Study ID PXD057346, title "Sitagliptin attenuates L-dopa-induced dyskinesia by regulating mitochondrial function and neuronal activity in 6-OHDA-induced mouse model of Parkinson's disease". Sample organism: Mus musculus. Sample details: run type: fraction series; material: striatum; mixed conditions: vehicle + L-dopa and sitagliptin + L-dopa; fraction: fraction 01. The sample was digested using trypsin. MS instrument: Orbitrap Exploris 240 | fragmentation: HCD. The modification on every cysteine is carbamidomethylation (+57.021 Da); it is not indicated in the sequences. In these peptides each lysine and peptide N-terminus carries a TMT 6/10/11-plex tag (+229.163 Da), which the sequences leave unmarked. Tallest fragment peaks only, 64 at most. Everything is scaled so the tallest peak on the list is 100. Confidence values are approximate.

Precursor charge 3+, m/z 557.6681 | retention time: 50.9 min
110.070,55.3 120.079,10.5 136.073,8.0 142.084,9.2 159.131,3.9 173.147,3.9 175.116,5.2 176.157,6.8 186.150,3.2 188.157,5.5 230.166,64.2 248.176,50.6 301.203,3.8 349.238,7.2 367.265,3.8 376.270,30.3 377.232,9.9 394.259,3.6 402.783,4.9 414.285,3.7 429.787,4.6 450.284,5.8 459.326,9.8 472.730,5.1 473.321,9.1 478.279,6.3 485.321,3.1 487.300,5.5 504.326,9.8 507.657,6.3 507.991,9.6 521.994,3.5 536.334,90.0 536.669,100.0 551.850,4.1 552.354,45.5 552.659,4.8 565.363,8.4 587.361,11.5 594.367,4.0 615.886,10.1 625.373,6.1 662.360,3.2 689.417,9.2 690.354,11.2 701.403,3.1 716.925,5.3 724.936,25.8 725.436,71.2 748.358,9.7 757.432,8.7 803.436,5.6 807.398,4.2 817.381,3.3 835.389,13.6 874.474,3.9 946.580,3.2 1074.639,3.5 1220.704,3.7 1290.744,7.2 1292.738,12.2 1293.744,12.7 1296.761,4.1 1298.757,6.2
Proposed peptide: FTM[Oxidation]ELAKK
Estimated probability: 90%
PTMs: oxidation on M3; Molecular formula: C68[13C]12H134N13[15N]3O19S; Calculated mass: 1670.0045 Da; Precursor mass error: -13.2 ppm; Backbone bonds with an ion: 6 of 7; Source protein: Glutamate dehydrogenase 1, mitochondrial (Glud1, P26443); Species: Mus musculus; Neutral mass: 1669.982 Da; Residues the ladder does not order: M3-E4
Annotation:
m/z 536.67: parent-CH4SO³⁺ M+1
m/z 536.33: parent-CH4SO³⁺
m/z 230.17: intact tag
m/z 376.27: y1
m/z 690.35: b4-CH4SO
m/z 120.08: imm F
m/z 377.23: b1
m/z 459.33: y4²⁺
m/z 349.24: a1
m/z 478.28: b2
m/z 450.28: a2
m/z 803.44: b5-CH4SO
m/z 402.78: y3²⁺
m/z 874.47: b6-CH4SO
m/z 367.27: y2²⁺